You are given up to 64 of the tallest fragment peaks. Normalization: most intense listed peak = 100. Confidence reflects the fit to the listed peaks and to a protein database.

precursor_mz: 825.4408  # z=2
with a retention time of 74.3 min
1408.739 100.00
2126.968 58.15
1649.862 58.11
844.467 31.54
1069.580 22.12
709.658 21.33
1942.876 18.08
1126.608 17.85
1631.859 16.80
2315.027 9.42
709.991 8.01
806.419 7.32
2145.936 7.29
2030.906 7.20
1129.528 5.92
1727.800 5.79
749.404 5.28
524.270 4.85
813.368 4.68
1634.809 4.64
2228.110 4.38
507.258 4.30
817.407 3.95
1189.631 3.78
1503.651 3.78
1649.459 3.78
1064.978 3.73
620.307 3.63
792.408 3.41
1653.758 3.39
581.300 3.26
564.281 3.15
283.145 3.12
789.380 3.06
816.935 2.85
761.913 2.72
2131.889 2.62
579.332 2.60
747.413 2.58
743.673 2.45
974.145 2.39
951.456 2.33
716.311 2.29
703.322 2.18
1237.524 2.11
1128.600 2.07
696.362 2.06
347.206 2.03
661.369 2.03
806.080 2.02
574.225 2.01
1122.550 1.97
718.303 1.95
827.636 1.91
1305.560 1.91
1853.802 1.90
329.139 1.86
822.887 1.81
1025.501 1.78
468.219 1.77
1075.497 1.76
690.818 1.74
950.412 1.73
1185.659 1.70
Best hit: QLPNAGPGAPPALGFSR 90%
PTMs: none; Formula: C74H116N22O21; Calculated monoisotopic mass: 1648.8685 Da; Precursor error: -0.9 ppm; Intensity explained: 38%; Protein match: Uncharacterized protein C6orf132 (C6orf132, Q5T0Z8); Location: 1022-1038; Precursor neutral mass: 1648.867 Da; Order not shown by the fragments: Q1-L2, P3-A5, P7-A9, P11-A12, L13-R17
Identified fragments: 507.258 -> b5-NH3; 564.281 -> b6-NH3; 579.332 -> y5; 581.300 -> b6; 696.362 -> y15-NH3++; 747.413 -> y7; 789.380 -> b9-NH3; 806.419 -> b9; 816.935 -> p-NH3++; 844.467 -> y8; 1069.580 -> y11; 1126.608 -> y12; 1408.739 -> y15

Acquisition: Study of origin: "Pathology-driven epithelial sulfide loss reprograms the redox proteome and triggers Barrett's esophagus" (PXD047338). Source species: Homo sapiens. Recorded for this sample: material: esophageal biopsy. Protease for the digest: trypsin. The instrument was timsTOF Pro 2.